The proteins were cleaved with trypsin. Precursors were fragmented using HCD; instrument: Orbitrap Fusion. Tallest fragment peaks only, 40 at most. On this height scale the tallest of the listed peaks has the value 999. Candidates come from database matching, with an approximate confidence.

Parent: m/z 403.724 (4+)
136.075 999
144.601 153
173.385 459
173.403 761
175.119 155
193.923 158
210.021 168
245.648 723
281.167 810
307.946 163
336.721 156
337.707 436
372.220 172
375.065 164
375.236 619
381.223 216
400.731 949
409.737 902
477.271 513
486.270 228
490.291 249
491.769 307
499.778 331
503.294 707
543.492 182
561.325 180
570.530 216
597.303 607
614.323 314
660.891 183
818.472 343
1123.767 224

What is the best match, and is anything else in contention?
RVPHALSGYQQSLR
Conf.: very strong, 99%
Also possible: nothing close

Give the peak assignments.
immonium Y 136.075; y1+ 175.119; b4++ 245.648; b5++ 281.167; b6++ 337.707; b7-H2O++ 372.220; y3+ 375.236; b7++ 381.223; b8-H2O++ 400.731; b8++ 409.737; y4-NH3+ 486.270; b4+ 490.291; y4+ 503.294; b5+ 561.325; y5-NH3+ 614.323; b8+ 818.472

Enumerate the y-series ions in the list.
y1, y3 and y4.

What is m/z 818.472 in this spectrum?
The ion b8+ gives the peak at m/z 818.472; it corresponds to the first 8 residues (RVPHALSG), charge 1+.